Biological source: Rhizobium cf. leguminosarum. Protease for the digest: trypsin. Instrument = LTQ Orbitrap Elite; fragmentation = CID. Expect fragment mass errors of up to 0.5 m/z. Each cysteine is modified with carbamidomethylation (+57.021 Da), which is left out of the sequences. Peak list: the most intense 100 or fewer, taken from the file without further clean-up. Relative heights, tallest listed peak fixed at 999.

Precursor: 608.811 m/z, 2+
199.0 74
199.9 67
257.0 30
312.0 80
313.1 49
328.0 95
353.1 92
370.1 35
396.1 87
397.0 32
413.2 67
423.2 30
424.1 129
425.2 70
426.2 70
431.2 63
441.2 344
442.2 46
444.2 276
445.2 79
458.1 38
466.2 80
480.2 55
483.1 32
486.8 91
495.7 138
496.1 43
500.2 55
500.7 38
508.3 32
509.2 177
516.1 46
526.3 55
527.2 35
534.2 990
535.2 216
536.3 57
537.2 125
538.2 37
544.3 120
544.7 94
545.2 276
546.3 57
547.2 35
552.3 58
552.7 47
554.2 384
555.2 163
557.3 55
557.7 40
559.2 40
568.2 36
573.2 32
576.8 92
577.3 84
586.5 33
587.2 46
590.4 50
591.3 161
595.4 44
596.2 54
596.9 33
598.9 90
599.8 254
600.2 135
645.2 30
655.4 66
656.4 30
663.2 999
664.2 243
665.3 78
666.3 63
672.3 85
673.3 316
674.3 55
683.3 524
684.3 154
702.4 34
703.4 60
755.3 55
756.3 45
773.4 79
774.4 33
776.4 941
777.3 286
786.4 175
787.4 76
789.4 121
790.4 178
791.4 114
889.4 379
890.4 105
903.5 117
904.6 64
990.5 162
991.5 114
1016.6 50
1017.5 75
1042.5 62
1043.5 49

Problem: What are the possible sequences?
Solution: AGAQLLEPMMR (99%)

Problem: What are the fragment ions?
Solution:
ion	m/z
y4	534.2
y5	663.2
y6	776.4
y7	889.4
y8	1017.5
y8^2+	509.2
y9^2+	544.7
b4	328.0
b5	441.2
b6	554.2
b7	683.3
b10	1042.5
y4-18	516.1
b5-18	423.2
b5-17	424.1
b6-17	537.2
a5	413.2
a6	526.3
a7	655.4
precursor-18^2+	599.8
b5 isotope	442.2
y4 isotope	535.2
b6-17 isotope	538.2
b6 isotope	555.2
y5 isotope	664.2
b7 isotope	684.3
y6 isotope	777.3
y7 isotope	890.4
b10 isotope	1043.5

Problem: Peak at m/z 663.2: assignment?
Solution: For m/z 663.2, the assignment is y5: the last 5 residues (EPMMR), charge 1+.

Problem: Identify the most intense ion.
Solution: m/z 663.2 is identified as y5, representing the last 5 residues (EPMMR), charge 1+.

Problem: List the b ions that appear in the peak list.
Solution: b4, b5, b6, b7 and b10.

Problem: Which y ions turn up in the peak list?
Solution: y4, y5, y6, y7, y8 and y9.